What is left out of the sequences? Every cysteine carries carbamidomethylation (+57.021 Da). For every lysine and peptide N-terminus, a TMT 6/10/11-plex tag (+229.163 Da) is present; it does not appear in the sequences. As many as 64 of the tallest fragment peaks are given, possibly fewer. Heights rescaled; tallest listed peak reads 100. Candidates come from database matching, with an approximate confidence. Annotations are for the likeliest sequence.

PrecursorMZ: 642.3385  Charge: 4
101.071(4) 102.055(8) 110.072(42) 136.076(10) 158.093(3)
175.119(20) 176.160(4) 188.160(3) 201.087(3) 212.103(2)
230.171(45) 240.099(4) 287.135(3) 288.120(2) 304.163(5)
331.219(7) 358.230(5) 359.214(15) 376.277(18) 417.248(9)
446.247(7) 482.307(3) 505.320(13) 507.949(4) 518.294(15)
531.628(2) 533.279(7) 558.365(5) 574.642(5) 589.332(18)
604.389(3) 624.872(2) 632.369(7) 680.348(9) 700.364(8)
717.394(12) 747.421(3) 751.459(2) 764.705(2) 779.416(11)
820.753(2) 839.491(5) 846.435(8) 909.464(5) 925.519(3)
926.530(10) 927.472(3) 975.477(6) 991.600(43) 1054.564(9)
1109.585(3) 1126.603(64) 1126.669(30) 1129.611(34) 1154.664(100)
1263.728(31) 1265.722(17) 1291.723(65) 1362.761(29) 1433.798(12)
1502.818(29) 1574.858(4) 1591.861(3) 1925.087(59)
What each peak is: 175.12 -> y1, 304.16 -> y2, 417.25 -> y3, 518.29 -> y4, 589.33 -> y5, 717.39 -> y6, 846.44 -> y7, 975.48 -> y8, 358.23 -> b1, 991.60 -> b4, 1154.66 -> b5, 1291.72 -> b6, 1362.76 -> b7, 1433.80 -> b8, 1591.86 -> b10, 158.09 -> y1-NH3, 287.14 -> y2-NH3, 700.36 -> y6-NH3, 1502.82 -> b9-H2O, 1126.67 -> a5, 1263.73 -> a6, 201.09 -> int AE, 288.12 -> int SAE, 101.07 -> Q immonium, 102.06 -> E immonium, 110.07 -> H immonium, 136.08 -> Y immonium, 230.17 -> cleaved tag
Interpretation: QFEKYHAASAEEQATIER (almost certain)
PTMs: only the fixed ones; Elemental formula: C107[13C]8H178N28[15N]2O36; Monoisotopic mass: 2565.3229 Da; Bonds covered: 14 of 17; Protein match: Small ribosomal subunit protein uS7m (MRPS7, Q9Y2R9); Position in protein: 122-139; Neutral mass: 2565.325 Da

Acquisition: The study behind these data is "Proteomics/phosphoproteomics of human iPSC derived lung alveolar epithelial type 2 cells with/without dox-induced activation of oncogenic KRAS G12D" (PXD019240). The sample derives from Homo sapiens. Sample conditions: strain: iPSC line with NKX2-1 GFP and SFTPC tdTomato reporters; material: iPSC-derived alveolar epithelial type 2 cells; genotype: doxycycline-inducible KRAS G12D in AAVS1; extract: whole proteome; tmt mix: doxycycline vs vehicle. The proteins had been digested by trypsin. MS used: Q Exactive HF-X. Processing: isotope clusters collapsed and converted to charge 1; other peaks left as measured.